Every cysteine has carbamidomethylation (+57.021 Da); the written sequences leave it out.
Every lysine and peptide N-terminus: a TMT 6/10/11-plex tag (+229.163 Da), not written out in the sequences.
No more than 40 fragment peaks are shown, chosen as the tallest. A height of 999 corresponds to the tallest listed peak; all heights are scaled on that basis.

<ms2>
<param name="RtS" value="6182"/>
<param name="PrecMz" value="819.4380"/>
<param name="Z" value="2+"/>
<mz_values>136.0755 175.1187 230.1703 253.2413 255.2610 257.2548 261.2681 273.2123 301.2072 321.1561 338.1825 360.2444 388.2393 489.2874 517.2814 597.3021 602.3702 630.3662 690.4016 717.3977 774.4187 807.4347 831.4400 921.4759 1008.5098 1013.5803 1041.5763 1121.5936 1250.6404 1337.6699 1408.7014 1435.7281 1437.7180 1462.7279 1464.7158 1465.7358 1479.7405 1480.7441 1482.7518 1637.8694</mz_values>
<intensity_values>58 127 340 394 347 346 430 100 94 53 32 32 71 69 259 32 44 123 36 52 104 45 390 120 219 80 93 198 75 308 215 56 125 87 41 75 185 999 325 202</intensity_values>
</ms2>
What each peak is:
m/z 175.12: y1 +R
m/z 338.18: y2 +Y
m/z 597.30: y5 +TGT
m/z 807.43: y7 +PL
m/z 921.48: y9 +GG
m/z 1008.51: y10 +S
m/z 1121.59: y11 +I
m/z 1250.64: y12 +E
m/z 1337.67: y13 +S
m/z 301.21: b1 +A
m/z 388.24: b2 +S
m/z 517.28: b3 +E
m/z 630.37: b4 +I
m/z 717.40: b5 +S
m/z 774.42: b6 +G
m/z 831.44: b7 +G
m/z 1041.58: b9 +PL
m/z 321.16: y2-17
m/z 273.21: a1
m/z 360.24: a2
m/z 489.29: a3
m/z 602.37: a4
m/z 1013.58: a9
m/z 1637.87: parent
m/z 136.08: Y immonium
m/z 230.17: cleaved tag
Likeliest peptide: ASEISGGPLTGTYR (0.99)
Modified residues: only the fixed ones
Chemical formula: C68[13C]4H117N18[15N]O24
Calculated mass: 1636.8623 Da
Mass error: -0.5 ppm
Share of listed intensity explained: 48%
Backbone bonds with an ion: 10 of 13
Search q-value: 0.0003
Precursor neutral mass: 1636.861 Da
Order not fixed by the main ion series: P8-L9, T10-T12

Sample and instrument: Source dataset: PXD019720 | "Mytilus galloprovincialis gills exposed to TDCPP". Material from Mytilus galloprovincialis was analysed. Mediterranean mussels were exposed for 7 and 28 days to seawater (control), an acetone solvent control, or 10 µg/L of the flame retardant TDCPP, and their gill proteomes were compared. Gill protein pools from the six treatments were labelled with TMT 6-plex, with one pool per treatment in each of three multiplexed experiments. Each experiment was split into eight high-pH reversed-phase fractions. Recorded for this sample: run type: fraction series; material: gills; mixed conditions: control, solvent control (acetone) and TDCPP 10 µg/L at 7 and 28 days; extract: high pH reversed-phase peptide fraction; fraction: fraction 4. Protease used: trypsin. Measured on LTQ Orbitrap Elite.